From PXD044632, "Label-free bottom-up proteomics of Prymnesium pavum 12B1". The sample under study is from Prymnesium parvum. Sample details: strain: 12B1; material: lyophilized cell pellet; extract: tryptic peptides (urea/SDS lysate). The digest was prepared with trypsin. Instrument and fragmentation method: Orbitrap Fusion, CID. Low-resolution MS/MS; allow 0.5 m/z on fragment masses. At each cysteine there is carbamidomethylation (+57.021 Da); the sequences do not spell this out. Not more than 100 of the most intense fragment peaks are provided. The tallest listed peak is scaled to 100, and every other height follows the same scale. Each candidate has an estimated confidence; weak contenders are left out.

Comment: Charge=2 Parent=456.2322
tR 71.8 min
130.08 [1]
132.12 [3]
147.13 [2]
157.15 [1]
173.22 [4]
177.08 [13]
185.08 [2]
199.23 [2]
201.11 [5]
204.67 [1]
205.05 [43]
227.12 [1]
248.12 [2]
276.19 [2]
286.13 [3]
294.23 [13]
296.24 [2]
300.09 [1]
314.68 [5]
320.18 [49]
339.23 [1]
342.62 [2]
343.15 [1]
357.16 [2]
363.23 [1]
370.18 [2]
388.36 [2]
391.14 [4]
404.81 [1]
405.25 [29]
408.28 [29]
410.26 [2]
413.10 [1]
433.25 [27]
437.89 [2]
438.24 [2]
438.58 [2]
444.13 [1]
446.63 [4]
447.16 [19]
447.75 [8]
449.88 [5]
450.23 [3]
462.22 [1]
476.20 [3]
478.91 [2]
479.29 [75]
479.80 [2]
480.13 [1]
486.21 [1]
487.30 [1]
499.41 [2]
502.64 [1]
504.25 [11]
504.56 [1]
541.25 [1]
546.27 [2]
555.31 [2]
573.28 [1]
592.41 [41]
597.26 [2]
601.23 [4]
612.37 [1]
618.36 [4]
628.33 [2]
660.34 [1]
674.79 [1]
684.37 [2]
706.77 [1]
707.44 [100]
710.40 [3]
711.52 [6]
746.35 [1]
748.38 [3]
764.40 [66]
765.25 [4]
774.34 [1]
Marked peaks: 147.13 [y1] | 294.23 [y2] | 408.28 [y3] | 479.29 [y4] | 592.41 [y5] | 707.44 [y6] | 764.40 [y7] | 205.05 [b2] | 320.18 [b3] | 433.25 [b4] | 504.25 [b5] | 618.36 [b6] | 391.14 [y3-17] | 601.23 [b6-17] | 748.38 [b7-17] | 177.08 [a2] | 405.25 [a4] | 447.16 [prec-18^2]
Candidates, best first: {"FGDLANFK": "99%"}
PTMs: none; Precursor mass error: -5.5 ppm; Cleavages seen: 7 of 7; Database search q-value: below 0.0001; From protein: NADP-dependent oxidoreductase domain-containing protein (AB1Y20_016454, A0AB34IE80); Protein positions: 234-241; Precursor neutral mass: 910.450 Da; Order taken from the database: none